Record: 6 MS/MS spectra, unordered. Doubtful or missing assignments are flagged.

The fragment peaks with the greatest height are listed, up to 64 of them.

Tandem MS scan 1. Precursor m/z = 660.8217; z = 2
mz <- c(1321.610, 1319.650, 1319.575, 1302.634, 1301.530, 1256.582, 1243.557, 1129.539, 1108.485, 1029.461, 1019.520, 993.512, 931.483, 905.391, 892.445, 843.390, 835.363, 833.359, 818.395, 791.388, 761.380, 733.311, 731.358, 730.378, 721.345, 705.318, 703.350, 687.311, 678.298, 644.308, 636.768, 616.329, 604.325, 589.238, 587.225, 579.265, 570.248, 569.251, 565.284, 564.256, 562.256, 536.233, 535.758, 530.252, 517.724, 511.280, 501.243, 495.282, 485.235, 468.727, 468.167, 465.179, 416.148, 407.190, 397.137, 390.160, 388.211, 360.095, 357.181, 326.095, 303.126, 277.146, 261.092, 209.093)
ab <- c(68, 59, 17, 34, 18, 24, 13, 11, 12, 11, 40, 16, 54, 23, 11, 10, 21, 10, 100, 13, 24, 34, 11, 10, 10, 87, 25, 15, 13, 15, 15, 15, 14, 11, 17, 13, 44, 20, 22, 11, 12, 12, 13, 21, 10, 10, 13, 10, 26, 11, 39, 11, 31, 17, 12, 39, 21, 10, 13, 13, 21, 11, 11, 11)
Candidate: SSQSLLNSENNK
Estimated confidence: 0.40
Measured neutral mass: 1319.629 Da
Fragment assignments:
b3	303.126
b4	390.160
b5-18	485.235
y9-17^2	501.243
y10-17^2	565.284
b6	616.329
y6-18	687.311
y6	705.318
b7	730.378
y7	818.395
y8	931.483
y10-17	1129.539

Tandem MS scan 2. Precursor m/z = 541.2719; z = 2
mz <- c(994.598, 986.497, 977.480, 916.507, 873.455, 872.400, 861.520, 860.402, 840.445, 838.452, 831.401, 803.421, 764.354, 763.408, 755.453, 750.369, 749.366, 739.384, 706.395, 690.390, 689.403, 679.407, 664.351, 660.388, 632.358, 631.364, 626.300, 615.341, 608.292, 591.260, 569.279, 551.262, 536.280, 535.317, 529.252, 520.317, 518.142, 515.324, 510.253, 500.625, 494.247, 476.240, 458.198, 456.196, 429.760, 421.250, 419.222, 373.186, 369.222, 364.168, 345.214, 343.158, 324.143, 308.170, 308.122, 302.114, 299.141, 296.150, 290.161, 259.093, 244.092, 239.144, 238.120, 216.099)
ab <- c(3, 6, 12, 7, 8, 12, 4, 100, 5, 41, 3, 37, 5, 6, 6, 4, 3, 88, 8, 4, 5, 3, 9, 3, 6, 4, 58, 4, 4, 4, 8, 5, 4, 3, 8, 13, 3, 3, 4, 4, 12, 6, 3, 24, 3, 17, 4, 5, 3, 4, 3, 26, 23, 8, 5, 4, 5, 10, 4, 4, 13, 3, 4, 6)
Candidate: NEVIGIHWGG
Estimated confidence: 0.99
Calculated mass: 1080.5352 Da | Explained intensity: 43% | Measured neutral mass: 1080.529 Da | Specificity: one end was not made by the enzyme | Residues the ladder does not order: N1-E2, W8-G10
Fragment assignments:
a2	216.099
b2	244.092
GIH internal	308.170
b3	343.158
IGIH internal	421.250
y4	456.196
GIHW internal	494.247
y5	569.279
y6	626.300
y7	739.384
b7	763.408
y8	838.452

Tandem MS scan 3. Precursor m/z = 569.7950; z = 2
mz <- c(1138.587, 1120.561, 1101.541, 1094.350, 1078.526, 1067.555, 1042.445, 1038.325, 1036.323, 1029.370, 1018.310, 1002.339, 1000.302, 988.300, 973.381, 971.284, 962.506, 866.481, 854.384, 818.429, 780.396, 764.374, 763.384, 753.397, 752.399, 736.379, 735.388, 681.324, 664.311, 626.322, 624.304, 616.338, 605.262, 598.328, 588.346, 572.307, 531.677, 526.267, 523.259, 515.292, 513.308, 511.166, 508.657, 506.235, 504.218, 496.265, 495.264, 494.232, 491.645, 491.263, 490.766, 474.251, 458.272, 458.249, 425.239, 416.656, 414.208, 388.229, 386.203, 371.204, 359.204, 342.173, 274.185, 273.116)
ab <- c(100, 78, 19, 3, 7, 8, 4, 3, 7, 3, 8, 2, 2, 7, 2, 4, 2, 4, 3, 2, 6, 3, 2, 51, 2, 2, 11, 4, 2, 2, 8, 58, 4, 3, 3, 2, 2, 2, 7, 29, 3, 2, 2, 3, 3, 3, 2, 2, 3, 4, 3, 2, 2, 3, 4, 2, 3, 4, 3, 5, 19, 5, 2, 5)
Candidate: ALSSRTM(ox)ATGK
Estimated confidence: 0.70
Measured neutral mass: 1137.575 Da
Fragment assignments:
y5-17	506.235
b5	515.292
y5	523.259
a6	588.346
b6-18	598.328
b6	616.338
y6	624.304
a7	735.388
b7	763.384
y7	780.396
y10	1067.555
prec	1138.587

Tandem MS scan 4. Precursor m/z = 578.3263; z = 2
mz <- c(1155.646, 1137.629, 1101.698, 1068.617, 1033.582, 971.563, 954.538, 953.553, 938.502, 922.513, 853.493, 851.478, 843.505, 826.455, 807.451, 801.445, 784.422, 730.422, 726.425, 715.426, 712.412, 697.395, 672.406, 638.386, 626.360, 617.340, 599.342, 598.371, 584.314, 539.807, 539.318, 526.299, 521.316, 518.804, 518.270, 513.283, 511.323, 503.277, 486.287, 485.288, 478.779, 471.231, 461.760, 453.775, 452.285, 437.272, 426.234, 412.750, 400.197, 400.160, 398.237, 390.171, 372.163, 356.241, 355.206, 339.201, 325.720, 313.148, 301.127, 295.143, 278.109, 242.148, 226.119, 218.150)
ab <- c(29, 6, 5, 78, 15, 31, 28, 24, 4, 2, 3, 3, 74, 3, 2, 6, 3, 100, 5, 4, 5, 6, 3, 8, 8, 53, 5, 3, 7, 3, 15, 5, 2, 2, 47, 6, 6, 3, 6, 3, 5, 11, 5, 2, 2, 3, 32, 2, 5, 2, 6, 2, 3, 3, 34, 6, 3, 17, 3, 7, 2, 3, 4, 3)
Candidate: SPQLLVYHAK
Estimated confidence: 0.75
Measured neutral mass: 1154.638 Da
Fragment assignments:
y2	218.150
PQ internal	226.119
QL internal	242.148
b3-18	295.143
YH internal	301.127
b3	313.148
PQL internal	339.201
y3	355.206
YHA internal	372.163
a4	398.237
VYH internal	400.197
b4	426.234
PQLL internal	452.285
VYHA internal	471.231
y8^2	486.287
a5	511.323
LVYH internal	513.283
y4	518.270
y9-17^2	526.299
b5	539.318
y5	617.340
b6	638.386
y6	730.422
b7-17	784.422
b7	801.445
y7	843.505
b8	938.502
y8-17	954.538
y8	971.563
y9	1068.617
prec	1155.646

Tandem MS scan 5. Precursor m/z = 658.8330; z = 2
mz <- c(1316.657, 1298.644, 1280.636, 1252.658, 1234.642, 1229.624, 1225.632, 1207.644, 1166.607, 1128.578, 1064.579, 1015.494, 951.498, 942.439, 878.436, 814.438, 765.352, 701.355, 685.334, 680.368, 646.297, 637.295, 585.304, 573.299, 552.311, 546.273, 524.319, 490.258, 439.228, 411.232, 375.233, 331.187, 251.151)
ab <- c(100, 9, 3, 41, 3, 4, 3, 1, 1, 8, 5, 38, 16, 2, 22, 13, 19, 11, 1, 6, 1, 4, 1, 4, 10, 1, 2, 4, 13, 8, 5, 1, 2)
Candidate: STLHLQM(ox)DSLR
Estimated confidence: 0.75
Measured neutral mass: 1315.651 Da
Fragment assignments:
y3	375.233
a4	411.232
b4	439.228
y4	490.258
a5	524.319
b5	552.311
y5-64	573.299
y5	637.295
b6	680.368
y6-64	701.355
y6	765.352
y7-64	814.438
y7	878.436
b8	942.439
y8-64	951.498
y8	1015.494
y9-64	1064.579
y9	1128.578
y10	1229.624
prec	1316.657

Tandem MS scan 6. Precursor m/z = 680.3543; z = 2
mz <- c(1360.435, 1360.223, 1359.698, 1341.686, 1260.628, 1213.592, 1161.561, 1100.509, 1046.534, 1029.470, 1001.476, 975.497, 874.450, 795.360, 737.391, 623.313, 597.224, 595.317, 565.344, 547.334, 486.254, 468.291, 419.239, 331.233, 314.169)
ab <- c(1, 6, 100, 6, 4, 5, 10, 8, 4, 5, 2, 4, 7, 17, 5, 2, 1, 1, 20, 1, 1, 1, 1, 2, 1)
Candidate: VVDATHGDPHALK
Estimated confidence: 0.99
Calculated mass: 1358.6943 Da | Explained intensity: 93% | Measured neutral mass: 1358.694 Da | Specificity: one end was not made by the enzyme | Residues the ladder does not order: G7-D8
Fragment assignments:
b3	314.169
y3	331.233
PHAL internal	419.239
y4	468.291
b5	486.254
y5	565.344
a6	595.317
b6	623.313
y7	737.391
b8	795.360
y8	874.450
y9	975.497
a10	1001.476
b10	1029.470
y10	1046.534
b11	1100.509
y11	1161.561
b12	1213.592
y12	1260.628
prec	1359.698

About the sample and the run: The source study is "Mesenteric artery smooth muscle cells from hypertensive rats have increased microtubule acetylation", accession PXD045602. Origin (species): Rattus norvegicus. The study asks whether microtubule acetylation in mesenteric artery smooth muscle is altered in spontaneously hypertensive rats compared with normotensive rats. Mesenteric arteries were immunoprecipitated with anti-acetylated tubulin antibodies and analysed by mass spectrometry. Functional tests used the HDAC-6 inhibitor tubacin. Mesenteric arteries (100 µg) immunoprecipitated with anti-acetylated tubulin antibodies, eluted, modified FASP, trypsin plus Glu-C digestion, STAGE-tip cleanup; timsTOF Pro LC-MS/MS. Protease used: trypsin. Spectra from timsTOF Pro. Note that fragments of known charge are reported as if singly charged.